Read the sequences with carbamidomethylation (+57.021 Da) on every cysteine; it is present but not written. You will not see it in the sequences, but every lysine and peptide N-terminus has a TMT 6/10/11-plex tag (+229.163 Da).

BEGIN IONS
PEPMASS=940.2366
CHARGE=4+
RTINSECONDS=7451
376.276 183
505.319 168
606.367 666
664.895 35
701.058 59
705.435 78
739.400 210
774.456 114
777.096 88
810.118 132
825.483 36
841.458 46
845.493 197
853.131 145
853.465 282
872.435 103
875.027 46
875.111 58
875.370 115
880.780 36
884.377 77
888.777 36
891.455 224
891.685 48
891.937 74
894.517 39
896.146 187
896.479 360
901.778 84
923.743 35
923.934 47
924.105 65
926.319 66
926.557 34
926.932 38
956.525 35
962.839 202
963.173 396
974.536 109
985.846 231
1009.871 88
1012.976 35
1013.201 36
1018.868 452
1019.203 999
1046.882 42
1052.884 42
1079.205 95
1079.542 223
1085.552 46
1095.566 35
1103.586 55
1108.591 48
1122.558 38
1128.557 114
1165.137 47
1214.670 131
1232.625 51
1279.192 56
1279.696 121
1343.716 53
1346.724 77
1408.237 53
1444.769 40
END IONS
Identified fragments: y1 +K 376.276, y2 +E 505.319, y3 +T 606.367, y4 +V 705.435, y5 +S[Phospho] 872.435, b8^2+ 664.895, b15^3+ 701.058, b16^2+ +D 1108.591, b16^3+ 739.400, b17^2+ +L 1165.137, b17^3+ 777.096, b18^2+ +V 1214.670, b18^3+ 810.118, b19^2+ +E 1279.192, b19^3+ 853.131, b20^2+ +E 1343.716, b20^3+ 896.146, b21^2+ +E 1408.237, b22^3+ +A 962.839, y5-H3PO4 774.456, y6-H3PO4 845.493, y7-H3PO4 974.536, y8-H3PO4 1103.586, y9-H3PO4 1232.625, y11-H3PO4 1444.769, b19^3+ M+1 853.465, b20^3+ M+1 896.479, b22^3+ M+1 963.173, b19^2+ M+1 1279.696
Peptide: SVTEKPVEVERSATEDLVEEEAS[Phospho]VTEK
Match confidence: confident
Could also be: none close
Mods: phosphorylation on S23
Error: +0.2 ppm
Explained intensity: 54%
Cleavages seen: 13 of 26
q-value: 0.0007
Protein match: Antigen 332, DBL-like protein (PF3D7_1149000, Q8IHN4)
Residues: 2324-2350
Species: Plasmodium falciparum
Order not shown by the fragments: S1-E8, V9-E15

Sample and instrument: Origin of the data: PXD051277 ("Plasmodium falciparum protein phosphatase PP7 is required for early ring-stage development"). Source species: Plasmodium falciparum 3D7. Experimental condition: strain: 3D7 DiCre PP7-HA:loxP; material: schizonts (saponin-lysed parasite pellet); medium: RPMI 1640 with Albumax II in human erythrocytes; extract: SMOAC phosphopeptide enrichment, basic reversed-phase fractionation; tmt channels: vehicle (DMSO) vs rapamycin-induced PP7 disruption, 5 each; fraction: fraction 4. Protein cleavage by trypsin. Fragmentation: CID; instrument: Orbitrap Eclipse.